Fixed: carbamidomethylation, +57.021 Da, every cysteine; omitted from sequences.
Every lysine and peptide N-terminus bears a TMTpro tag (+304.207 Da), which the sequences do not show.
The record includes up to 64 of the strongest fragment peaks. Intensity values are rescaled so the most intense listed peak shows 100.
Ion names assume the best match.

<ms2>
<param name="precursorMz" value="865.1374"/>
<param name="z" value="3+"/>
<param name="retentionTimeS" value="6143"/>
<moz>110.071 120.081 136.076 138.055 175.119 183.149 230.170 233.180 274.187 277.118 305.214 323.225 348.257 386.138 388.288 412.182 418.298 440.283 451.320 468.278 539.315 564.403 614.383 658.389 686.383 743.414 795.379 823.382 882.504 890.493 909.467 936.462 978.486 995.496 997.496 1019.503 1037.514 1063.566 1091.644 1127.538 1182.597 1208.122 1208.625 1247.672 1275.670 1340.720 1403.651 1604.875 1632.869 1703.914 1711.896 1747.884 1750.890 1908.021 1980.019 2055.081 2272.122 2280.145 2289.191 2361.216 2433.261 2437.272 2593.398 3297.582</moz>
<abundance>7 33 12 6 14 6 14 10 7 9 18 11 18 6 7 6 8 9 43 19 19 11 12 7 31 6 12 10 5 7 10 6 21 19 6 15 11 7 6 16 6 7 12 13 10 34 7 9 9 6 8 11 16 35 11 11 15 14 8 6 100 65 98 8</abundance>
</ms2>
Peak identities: none made
ID: no reliable match

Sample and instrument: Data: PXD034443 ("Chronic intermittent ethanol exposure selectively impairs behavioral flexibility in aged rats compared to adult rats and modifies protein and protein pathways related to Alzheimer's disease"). The sample derives from Rattus norvegicus. Experimental condition: material: hippocampus; time: aged (70 weeks old at start); tmt mix: ethanol gavage and water gavage rats; fraction: 21. Digestion enzyme: trypsin. Run on Q Exactive HF.